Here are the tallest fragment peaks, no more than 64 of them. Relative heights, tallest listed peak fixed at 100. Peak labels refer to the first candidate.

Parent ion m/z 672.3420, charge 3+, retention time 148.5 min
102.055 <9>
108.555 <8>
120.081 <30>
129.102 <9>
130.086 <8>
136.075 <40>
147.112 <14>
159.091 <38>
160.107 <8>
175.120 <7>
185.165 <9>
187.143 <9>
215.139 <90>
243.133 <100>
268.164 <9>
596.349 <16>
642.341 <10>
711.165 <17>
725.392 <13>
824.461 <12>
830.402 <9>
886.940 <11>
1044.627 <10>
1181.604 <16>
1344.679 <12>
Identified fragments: 147.112: y1, 596.349: y5, 725.392: y6, 824.461: y7, 1181.604: y10, 1344.679: y11, 830.402: y13++, 886.940: y14++, 243.133: b2, 129.102: y1-H2O, 130.086: y1-NH3, 215.139: a2, 102.055: imm. E, 136.075: imm. Y, 159.091: imm. W
Potential peptides: {"LEIEWYEDLVEHIAQK": "near certain"}
Modifications: none; Chemical formula: C93H139N21O29; Theoretical neutral mass: 2014.0048 Da; Share of listed intensity explained: 77%; Cleavages seen: 8 of 15; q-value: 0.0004; Neutral mass: 2014.004 Da

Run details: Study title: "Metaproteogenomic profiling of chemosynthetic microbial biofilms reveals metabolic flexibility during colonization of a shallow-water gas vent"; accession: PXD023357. Digestion of the proteins employed trypsin.